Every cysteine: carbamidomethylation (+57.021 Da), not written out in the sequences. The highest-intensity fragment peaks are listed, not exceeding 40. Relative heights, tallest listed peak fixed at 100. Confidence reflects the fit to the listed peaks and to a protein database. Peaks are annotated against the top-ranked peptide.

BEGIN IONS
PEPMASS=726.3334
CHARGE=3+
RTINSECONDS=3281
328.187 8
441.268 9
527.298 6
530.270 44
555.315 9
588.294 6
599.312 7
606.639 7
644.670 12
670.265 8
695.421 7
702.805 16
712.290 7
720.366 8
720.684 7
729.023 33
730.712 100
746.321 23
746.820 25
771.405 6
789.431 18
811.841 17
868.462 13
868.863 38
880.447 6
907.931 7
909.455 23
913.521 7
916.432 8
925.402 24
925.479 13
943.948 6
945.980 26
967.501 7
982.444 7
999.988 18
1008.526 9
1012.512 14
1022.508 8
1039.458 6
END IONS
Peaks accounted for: y5 (530.270), y15^2+ (868.863), y13^2+ 13C (746.820), y16^2+ (925.402), y13^2+ (746.321), y14^2+ (811.841), y12^2+ (702.805), b4 (441.268), b5 (555.315), b3 (328.187), y18^2+ (1039.458)
Best match: VDIINMSYGEDCHIPNSGR (0.90)
Elemental formula: C90H141N27O32S2
Mass error: +4.9 ppm
Share of listed intensity explained: 35%
Cleavages seen: 7 of 18
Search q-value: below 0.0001
Measured neutral mass: 2175.978 Da
Order taken from the database: D2-I3, Y8-I14, P15-R19

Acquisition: Species: Adineta vaga. Soluble protein extraction by Dounce lysis, dialysis, FASP tryptic digestion, nanoUHPLC (C18 25 cm) on timsTOF Pro (Bruker) nanoLC-MS/MS. The proteins had been digested by trypsin. Measured on timsTOF Pro.